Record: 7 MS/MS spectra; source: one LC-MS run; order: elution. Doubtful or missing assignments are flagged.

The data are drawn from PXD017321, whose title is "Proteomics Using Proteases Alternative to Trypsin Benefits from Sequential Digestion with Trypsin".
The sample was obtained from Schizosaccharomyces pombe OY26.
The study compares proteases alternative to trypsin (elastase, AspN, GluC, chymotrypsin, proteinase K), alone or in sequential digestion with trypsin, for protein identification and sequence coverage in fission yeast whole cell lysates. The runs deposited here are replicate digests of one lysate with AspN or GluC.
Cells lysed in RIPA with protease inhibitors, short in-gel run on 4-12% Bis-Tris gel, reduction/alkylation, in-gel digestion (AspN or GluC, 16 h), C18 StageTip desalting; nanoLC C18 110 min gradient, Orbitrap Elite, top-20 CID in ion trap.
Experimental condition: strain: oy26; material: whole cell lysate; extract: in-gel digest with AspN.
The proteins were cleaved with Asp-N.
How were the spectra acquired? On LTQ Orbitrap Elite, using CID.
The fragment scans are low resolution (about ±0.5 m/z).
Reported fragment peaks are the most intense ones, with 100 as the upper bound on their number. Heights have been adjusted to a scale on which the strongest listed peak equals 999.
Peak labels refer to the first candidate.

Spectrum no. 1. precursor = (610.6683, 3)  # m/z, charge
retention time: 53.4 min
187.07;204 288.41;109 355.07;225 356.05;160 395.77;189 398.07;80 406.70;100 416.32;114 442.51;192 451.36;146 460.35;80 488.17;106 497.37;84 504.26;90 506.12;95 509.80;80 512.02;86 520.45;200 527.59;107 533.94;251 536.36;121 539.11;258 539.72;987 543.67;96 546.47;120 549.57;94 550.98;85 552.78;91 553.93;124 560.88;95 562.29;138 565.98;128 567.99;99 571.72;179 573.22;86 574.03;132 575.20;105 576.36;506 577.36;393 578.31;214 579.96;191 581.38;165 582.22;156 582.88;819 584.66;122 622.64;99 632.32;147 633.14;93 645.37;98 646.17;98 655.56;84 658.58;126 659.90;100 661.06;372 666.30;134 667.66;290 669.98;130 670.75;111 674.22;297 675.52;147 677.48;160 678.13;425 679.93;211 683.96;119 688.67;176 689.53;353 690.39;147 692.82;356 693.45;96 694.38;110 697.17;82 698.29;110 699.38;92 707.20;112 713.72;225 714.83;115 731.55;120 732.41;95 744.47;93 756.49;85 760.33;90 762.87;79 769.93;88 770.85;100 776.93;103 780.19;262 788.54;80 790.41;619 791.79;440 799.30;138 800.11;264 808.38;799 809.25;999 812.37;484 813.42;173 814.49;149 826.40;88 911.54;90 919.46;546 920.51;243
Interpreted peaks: 416.32 (y3 +KLR) | 576.36 (y4 +C[Carbamidomethyl]) | 689.53 (y5 +L) | 790.41 (y6 +T) | 919.46 (y7 +E) | 509.80 (y8^2 +V) | 731.55 (y12^2) | 808.38 (y14^2 +GP) | 497.37 (b5) | 698.29 (b7 +SN) | 812.37 (b8 +N) | 406.70 (b8^2) | 911.54 (b9 +V) | 762.87 (b14-H2O^2) | 187.07 (a2) | 690.39 (y5 M+1) | 813.42 (b8 M+1) | 920.51 (y7 M+1)
Best match: TIGPKSNNVETLC[Carbamidomethyl]KLR
Estimated confidence: 99%
Monoisotopic mass: 1828.9829 Da

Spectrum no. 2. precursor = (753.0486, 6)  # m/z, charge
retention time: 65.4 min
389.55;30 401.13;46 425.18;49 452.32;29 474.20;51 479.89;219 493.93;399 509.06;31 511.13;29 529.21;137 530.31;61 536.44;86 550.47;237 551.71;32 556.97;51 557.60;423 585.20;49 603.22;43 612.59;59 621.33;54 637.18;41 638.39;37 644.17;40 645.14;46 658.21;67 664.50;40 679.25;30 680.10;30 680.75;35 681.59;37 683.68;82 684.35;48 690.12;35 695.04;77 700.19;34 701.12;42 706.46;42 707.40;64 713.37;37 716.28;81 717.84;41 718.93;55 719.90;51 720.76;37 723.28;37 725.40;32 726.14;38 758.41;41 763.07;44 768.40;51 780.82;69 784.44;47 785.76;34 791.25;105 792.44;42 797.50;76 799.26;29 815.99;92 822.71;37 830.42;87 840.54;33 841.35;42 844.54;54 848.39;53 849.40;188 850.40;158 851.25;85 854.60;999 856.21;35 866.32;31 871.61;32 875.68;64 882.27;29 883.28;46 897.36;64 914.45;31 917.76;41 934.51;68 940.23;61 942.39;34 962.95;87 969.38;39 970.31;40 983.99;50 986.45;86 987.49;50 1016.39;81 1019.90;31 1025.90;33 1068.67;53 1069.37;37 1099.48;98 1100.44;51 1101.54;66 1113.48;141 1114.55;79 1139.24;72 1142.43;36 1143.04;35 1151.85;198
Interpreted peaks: 401.13 (y3 +PER) | 529.21 (y4 +Q) | 644.17 (y5 +D) | 791.25 (y6 +F) | 1016.39 (y8 +PK) | 1113.48 (y9 +P) | 557.60 (y9^2) | 716.28 (y12^2 +AFV) | 815.99 (y21^3) | 679.25 (b6) | 849.40 (b8 +VA) | 986.45 (b9 +H) | 493.93 (b9^2) | 1099.48 (b10 +I) | 550.47 (b10^2) | 530.31 (y4 M+1) | 792.44 (y6 M+1) | 987.49 (b9 M+1) | 1100.44 (b10 M+1) | 1114.55 (y9 M+1)
Best match: DAQHARVAHIPIEEKQEDSEKEGNIKEAFVPPKFDQPER as its M+1 isotope
Estimated confidence: 95%
Monoisotopic mass: 4511.2470 Da

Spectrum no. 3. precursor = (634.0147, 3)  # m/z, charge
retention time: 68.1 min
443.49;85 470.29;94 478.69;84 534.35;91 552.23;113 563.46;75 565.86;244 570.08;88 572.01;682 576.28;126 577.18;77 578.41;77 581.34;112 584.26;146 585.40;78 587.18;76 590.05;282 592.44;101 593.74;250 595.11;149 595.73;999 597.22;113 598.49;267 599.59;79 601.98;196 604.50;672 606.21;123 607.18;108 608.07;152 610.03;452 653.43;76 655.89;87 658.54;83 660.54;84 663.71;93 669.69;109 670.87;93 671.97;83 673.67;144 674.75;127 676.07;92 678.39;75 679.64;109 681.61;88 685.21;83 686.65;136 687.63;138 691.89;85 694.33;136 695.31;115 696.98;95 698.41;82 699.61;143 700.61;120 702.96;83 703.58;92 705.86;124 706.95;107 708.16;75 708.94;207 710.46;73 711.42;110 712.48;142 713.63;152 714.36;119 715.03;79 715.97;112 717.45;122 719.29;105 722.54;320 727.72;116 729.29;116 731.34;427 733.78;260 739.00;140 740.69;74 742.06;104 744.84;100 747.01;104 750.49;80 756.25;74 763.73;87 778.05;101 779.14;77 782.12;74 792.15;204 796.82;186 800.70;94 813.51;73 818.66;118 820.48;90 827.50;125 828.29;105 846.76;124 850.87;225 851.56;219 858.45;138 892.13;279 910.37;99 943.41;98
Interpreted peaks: 722.54 (y12^2) | 595.73 (y15^3 +LAR) | 943.41 (b8)
Best match: DLARWATEQVKRQARA as its M+1 isotope
Estimated confidence: 99%
Monoisotopic mass: 1898.0235 Da

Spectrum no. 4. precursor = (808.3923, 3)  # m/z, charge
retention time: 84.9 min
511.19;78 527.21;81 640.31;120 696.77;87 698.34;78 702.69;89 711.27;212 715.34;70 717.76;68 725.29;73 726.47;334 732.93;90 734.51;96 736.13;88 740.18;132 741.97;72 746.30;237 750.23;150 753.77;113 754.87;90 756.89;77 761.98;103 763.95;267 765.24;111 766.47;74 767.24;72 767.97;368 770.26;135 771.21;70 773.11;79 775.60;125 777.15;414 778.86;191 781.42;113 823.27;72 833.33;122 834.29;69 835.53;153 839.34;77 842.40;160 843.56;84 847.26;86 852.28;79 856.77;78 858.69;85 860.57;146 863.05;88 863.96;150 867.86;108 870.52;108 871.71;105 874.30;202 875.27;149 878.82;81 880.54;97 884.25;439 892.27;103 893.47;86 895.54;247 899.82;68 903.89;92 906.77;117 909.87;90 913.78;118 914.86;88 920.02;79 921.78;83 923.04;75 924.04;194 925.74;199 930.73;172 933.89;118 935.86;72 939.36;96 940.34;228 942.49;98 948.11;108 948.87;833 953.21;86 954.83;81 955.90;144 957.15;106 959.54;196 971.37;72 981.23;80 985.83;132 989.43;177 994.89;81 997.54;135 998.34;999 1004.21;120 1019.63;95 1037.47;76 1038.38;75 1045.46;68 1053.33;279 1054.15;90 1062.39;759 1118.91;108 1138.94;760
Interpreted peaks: 511.19 (y5) | 640.31 (y6 +E) | 711.27 (y7 +A) | 874.30 (y8 +Y) | 1037.47 (y9 +Y) | 698.34 (y12^2 +DN[Deamidated]K) | 777.15 (y14^2 +TG) | 884.25 (y16^2 +TL) | 948.87 (y17^2 +E) | 998.34 (y18^2 +V) | 1062.39 (y19^2 +Q) | 527.21 (b5) | 870.52 (b8 +ETL) | 971.37 (b9 +T) | 775.60 (b14^2) | 957.15 (b17^2 +YAE) | 1138.94 (b21^2)
Best match: DAIQVETLTGDN[Deamidated]KYYAEGHGLQ
Estimated confidence: 65%
Next best: DAIQVETLTGDNKYYAEGHGLQ as its M+1 isotope [25%]

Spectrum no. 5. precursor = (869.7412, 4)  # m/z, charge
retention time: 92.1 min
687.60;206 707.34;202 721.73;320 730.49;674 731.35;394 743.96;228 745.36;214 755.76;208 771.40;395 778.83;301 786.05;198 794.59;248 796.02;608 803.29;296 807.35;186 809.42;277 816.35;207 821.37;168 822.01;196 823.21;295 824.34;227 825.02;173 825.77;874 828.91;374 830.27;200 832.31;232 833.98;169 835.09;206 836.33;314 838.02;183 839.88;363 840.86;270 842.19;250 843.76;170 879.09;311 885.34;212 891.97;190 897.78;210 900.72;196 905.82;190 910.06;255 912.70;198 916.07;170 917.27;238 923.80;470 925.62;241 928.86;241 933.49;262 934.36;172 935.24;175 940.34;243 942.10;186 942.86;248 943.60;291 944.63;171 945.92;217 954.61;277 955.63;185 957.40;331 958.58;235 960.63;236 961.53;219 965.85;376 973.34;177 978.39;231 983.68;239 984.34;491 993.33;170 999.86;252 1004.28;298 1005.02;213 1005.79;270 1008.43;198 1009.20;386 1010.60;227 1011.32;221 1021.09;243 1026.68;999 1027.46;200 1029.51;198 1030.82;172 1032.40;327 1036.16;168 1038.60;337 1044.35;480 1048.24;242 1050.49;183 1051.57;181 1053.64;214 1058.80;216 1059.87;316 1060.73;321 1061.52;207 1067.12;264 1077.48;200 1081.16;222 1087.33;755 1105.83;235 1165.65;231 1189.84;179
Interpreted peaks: 707.34 (y6) | 836.33 (y7 +E) | 1050.49 (y9 +TL) | 1165.65 (y10 +D) | 821.37 (b7) | 730.49 (b12^2) | 879.09 (b15^2 +PTV) | 1048.24 (b18^2 +KPI)
Best match: DALVKYMRKQLLPTVKPISKDTLENFVEKA as its M+1 isotope
Estimated confidence: 99%
Monoisotopic mass: 3473.9320 Da

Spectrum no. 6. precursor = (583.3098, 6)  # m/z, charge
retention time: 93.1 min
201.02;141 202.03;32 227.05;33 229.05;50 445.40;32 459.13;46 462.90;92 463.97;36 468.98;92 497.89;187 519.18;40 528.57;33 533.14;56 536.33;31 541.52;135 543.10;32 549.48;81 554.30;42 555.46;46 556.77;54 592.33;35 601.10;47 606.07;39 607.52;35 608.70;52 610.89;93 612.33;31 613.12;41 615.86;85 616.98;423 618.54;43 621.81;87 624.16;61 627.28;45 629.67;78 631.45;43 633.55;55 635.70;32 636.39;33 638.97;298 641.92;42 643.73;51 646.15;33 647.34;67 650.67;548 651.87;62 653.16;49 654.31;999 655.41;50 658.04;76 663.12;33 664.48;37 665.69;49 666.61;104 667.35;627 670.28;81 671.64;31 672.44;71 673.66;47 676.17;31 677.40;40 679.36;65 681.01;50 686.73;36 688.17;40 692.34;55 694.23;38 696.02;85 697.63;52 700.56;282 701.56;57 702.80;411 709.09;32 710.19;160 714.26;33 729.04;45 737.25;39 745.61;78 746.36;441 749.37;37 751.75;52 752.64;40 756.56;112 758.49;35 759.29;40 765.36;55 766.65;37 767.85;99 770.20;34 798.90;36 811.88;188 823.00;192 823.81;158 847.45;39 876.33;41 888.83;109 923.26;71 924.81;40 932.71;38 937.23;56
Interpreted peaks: 667.35 (y12^2) | 746.36 (y14^2 +SA) | 811.88 (y15^2 +M) | 541.52 (y15^3) | 616.98 (y17^3 +PE) | 654.31 (y18^3 +L) | 229.05 (b2 +DI) | 621.81 (b11^2) | 767.85 (b13^2 +QY) | 201.02 (a2) | 702.80 (y13^2 or y19-H2O^3)
Best match: DIDEDVIKVSKQYLPEMSAGFNHPKVKVHIG as its M+1 isotope
Estimated confidence: 40%
Next best: DIDEDVIKVSKQYLPEMSAGFN[Deamidated]HPKVKVHIG [40%]

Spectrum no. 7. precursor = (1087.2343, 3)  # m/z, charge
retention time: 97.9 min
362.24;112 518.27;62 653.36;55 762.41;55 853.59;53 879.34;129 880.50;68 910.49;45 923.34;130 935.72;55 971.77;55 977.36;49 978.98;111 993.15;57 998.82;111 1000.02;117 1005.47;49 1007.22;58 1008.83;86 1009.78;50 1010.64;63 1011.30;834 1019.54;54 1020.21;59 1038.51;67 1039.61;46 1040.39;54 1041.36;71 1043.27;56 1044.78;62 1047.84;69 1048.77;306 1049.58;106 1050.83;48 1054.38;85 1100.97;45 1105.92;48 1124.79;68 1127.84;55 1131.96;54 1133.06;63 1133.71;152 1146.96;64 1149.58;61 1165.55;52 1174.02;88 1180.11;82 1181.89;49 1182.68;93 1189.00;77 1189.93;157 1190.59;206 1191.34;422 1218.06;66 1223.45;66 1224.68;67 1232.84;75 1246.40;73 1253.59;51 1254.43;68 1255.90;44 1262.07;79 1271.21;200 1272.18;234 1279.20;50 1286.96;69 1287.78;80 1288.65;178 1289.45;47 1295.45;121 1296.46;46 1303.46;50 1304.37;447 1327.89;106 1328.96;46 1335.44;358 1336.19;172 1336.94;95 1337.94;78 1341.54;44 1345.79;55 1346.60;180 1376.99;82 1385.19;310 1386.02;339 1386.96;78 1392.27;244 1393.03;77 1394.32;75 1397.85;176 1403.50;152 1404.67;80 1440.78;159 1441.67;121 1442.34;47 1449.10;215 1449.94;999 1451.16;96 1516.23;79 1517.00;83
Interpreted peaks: 362.24 (y3 +PFV) | 653.36 (y5 +YK) | 879.34 (y7 +PE) | 910.49 (y14^2) | 1288.65 (y20^2) | 1345.79 (y21^2 +D) | 1403.50 (y22^2 +D) | 1011.30 (y24^3 +PK) | 1048.77 (y25^3 +L) | 1253.59 (b11) | 1133.71 (b18^2) | 1190.59 (b19^2 +N) | 1385.19 (b22^2 +PEY) | 1449.10 (b23^2 +K) | 880.50 (y7 M+1)
Best match: DLPKDDAKLKEWIIEREWNPEYKPFV as its M+1 isotope
Estimated confidence: 99%
Monoisotopic mass: 3257.6761 Da